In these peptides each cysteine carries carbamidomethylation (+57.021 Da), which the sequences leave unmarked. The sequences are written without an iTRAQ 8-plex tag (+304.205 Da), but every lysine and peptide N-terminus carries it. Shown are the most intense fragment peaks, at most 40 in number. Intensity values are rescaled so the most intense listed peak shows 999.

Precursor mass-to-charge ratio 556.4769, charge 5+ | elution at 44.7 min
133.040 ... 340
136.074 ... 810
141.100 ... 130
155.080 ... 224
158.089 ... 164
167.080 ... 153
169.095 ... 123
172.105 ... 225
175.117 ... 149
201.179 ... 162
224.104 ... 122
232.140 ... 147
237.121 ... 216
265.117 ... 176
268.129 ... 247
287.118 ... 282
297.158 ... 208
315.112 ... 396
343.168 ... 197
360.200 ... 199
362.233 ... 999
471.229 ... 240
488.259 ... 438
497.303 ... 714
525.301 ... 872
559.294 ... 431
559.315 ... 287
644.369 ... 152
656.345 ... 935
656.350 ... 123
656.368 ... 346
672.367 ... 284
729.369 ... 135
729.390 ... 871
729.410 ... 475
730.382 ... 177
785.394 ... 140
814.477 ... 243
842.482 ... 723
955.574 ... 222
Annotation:
- immonium Y, 136.074
- y1-NH3, 158.089
- y1, 175.117
- y2, 232.140
- int TY, 265.117
- int PAQ, 297.158
- int PGC, 315.112
- y3-NH3, 343.168
- y3, 360.200
- b1, 362.233
- y4-NH3, 471.229
- y4, 488.259
- a2, 497.303
- b2, 525.301
- y5, 559.294
- a3, 644.369
- y6, 656.345
- b3, 672.367
- b4, 729.390
- y7, 785.394
- a5, 814.477
- b5, 842.482
- b6, 955.574
Peptide call: GYFGLIFPGCPSTYEEPAQQGR - almost certain, 99%
Calculated mass: 2777.3426 Da | Mass error: +2.0 ppm | Share of listed intensity explained: 72% | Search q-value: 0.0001 | Residues whose order the peaks leave open: F7-E15

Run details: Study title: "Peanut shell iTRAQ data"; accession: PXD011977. Origin (species): Arachis hypogaea. iTRAQ-labelled peptides pooled, fractionated by high-pH (pH 9.8) reversed-phase HPLC on a Prominence system, fractions analysed on a TripleTOF 5600. Sample details: run type: fraction series; material: shell; extract: high-pH reversed-phase peptide fraction; itraq channels: mixed treatment conditions. The digesting enzyme was trypsin. Instrument for these spectra: TripleTOF 5600.